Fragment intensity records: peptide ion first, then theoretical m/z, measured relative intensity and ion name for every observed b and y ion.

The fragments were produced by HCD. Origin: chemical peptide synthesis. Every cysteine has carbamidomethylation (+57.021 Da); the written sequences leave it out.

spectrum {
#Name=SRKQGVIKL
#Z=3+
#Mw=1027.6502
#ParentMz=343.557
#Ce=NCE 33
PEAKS
132.102 <0.691> y1; 186.621 <0.049> b3^2+; 244.140 <0.494> b2; 250.651 <0.235> b4^2+
260.197 <0.988> y2; 279.161 <0.074> b5^2+; 328.696 <0.222> b6^2+; 372.235 <1.000> b3
373.281 <0.210> y3; 385.238 <0.123> b7^2+; 449.285 <0.049> b8^2+; 500.294 <0.173> b4
557.315 <0.432> b5; 656.384 <0.901> b6; 769.468 <0.284> b7
}

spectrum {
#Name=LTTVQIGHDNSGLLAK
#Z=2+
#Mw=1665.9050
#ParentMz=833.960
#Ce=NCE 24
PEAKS
218.150 <0.286> y2; 331.234 <0.143> y3; 543.314 <0.143> b5; 626.836 <0.143> y12^2+
676.370 <0.286> y13^2+; 726.894 <0.571> y14^2+; 777.418 <0.143> y15^2+; 817.441 <0.143> y8
954.500 <0.286> y9; 1011.522 <1.000> y10; 1124.606 <0.428> y11; 1252.664 <0.286> y12
1336.686 <0.143> b13; 1449.770 <0.143> b14
}

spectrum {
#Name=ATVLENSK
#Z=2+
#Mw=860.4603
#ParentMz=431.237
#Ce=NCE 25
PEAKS
147.113 <0.120> y1; 173.092 <0.330> b2; 234.145 <0.040> y2; 272.160 <0.030> b3
345.195 <0.170> y6^2+; 348.188 <0.090> y3; 385.245 <0.010> b4; 395.719 <0.050> y7^2+
477.230 <0.350> y4; 590.314 <1.000> y5; 689.383 <0.970> y6; 790.430 <0.080> y7
}

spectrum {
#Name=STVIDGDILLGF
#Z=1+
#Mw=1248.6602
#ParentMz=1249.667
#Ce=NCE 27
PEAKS
166.086 <0.010> y1; 189.087 <0.010> b2; 223.108 <0.020> y2; 288.155 <0.210> b3
336.192 <0.050> y3; 401.239 <0.280> b4; 449.276 <0.040> y4; 516.266 <0.180> b5
562.360 <0.040> y5; 573.288 <0.100> b6; 688.315 <1.000> b7; 801.399 <0.910> b8
849.435 <0.010> y8; 914.483 <0.670> b9; 962.519 <0.020> y9; 1027.567 <0.170> b10
1084.589 <0.080> b11
}

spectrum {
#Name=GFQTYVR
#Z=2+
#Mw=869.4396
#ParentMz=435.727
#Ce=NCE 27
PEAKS
175.119 <0.220> y1; 205.097 <0.250> b2; 274.187 <0.140> y2; 333.156 <0.050> b3
333.682 <0.040> y5^2+; 407.216 <0.010> y6^2+; 434.203 <0.020> b4; 437.251 <0.250> y3
538.298 <0.860> y4; 666.357 <1.000> y5
}

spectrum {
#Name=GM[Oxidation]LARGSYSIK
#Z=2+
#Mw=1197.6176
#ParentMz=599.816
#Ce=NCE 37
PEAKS
147.113 <1.000> y1; 205.064 <0.160> b2; 260.197 <0.250> y2; 318.148 <0.030> b3
347.229 <0.110> y3; 470.221 <0.020> b9^2+; 497.788 <0.050> y9^2+; 510.292 <0.040> y4
545.286 <0.040> b5; 654.346 <0.070> y6; 689.340 <0.110> b7; 810.447 <0.010> y7
852.403 <0.150> b8; 881.484 <0.080> y8; 939.435 <0.510> b9; 994.568 <0.090> y9
1052.519 <0.070> b10
}